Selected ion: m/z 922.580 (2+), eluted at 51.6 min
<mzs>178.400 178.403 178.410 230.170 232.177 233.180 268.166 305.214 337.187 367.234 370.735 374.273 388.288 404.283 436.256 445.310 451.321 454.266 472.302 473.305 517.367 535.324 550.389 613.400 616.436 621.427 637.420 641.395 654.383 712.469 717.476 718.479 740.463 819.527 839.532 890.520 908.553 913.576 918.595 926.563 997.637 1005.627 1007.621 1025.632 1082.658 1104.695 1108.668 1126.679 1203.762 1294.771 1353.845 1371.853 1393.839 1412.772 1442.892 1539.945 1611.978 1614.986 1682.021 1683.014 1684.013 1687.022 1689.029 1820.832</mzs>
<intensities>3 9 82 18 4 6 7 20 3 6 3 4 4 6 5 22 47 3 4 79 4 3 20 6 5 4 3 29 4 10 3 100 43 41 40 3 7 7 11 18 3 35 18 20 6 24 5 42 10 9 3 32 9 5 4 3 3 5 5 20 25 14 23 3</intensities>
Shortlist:
1. [TMTpro]-PAPAVVSVTPAVK[TMTpro] (99%)
Molecular formula: C73[13C]14H148N16[15N]4O22
Explained intensity: 72%
Bond coverage: 11 of 12
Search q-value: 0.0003
Residues whose order the peaks leave open: P3-A4
Marked peaks: 451.32 (y1) | 550.39 (y2) | 621.43 (y3) | 718.48 (y4) | 819.53 (y5) | 918.60 (y6) | 1005.63 (y7) | 1104.70 (y8) | 1203.76 (y9) | 1371.85 (y11) | 1442.89 (y12) | 473.31 (b2) | 641.40 (b4) | 740.46 (b5) | 839.53 (b6) | 926.56 (b7) | 1025.63 (b8) | 1126.68 (b9) | 1294.77 (b11) | 1393.84 (b12) | 1353.85 (y11-H2O) | 908.55 (b7-H2O) | 1007.62 (b8-H2O) | 1108.67 (b9-H2O) | 374.27 (a1) | 445.31 (a2) | 613.40 (a4) | 712.47 (a5) | 997.64 (a8) | 913.58 (parent-H2O++) | 268.17 (int PAV) | 367.23 (int PAVV) | 454.27 (int PAVVS) | 305.21 (tag ion)

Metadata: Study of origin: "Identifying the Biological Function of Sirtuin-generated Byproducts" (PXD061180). Sample from Homo sapiens. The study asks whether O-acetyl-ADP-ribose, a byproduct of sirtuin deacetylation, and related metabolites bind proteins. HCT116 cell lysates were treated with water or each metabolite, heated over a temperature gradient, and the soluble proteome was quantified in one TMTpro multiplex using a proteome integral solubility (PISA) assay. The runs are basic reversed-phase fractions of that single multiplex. Sample conditions: strain: HCT116; material: cell lysate; extract: soluble fraction after 48-58 °C heat gradient; multiplexed treatments: water control, O-acetyl-ADP-ribose, ADP-ribose, nicotinamide, NAD, AMP (1 mM each). Proteins were cut into peptides with trypsin. Recorded with HCD fragmentation (instrument: Orbitrap Fusion Lumos).